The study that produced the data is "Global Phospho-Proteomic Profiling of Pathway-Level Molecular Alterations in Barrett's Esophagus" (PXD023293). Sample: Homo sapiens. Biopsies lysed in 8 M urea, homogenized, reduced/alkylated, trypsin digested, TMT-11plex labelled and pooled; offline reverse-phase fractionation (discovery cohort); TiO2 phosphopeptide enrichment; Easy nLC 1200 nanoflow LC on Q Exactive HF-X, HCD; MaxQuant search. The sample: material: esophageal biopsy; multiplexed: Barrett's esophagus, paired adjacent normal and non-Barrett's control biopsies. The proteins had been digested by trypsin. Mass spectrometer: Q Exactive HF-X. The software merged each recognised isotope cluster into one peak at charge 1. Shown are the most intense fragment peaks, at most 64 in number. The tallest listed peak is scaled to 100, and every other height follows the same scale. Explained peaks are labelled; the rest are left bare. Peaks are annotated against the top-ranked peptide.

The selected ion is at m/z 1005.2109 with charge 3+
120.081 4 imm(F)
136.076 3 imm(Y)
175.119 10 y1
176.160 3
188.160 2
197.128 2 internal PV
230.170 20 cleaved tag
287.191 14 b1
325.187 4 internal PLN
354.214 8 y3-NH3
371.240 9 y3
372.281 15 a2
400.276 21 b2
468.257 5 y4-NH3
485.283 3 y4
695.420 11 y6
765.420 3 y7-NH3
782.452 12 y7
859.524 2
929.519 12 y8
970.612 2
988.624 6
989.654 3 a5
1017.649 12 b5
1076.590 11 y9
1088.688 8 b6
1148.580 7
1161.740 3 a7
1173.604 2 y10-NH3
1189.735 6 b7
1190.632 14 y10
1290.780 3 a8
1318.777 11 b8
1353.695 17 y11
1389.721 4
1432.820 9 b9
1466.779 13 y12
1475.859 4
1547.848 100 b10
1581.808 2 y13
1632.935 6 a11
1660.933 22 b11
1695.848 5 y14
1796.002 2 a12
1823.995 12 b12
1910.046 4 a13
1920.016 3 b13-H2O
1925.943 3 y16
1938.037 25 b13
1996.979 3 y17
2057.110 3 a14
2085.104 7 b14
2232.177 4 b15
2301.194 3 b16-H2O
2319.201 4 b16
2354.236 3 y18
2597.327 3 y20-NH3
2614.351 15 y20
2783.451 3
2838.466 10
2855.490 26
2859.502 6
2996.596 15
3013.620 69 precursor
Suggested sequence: [TMT6plex]-GLPYK[TMT6plex]ATENDIYNFFSPLNPVR
Conf.: 0.99
Modifications: a TMT 6/10/11-plex tag on the N-terminus and a TMT 6/10/11-plex tag on K5
Chemical formula: C135[13C]8H215N31[15N]2O38
Theoretical neutral mass: 3012.6115 Da
Explained intensity: 86%
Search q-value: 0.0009
Species: Homo sapiens
Precursor neutral mass: 3012.611 Da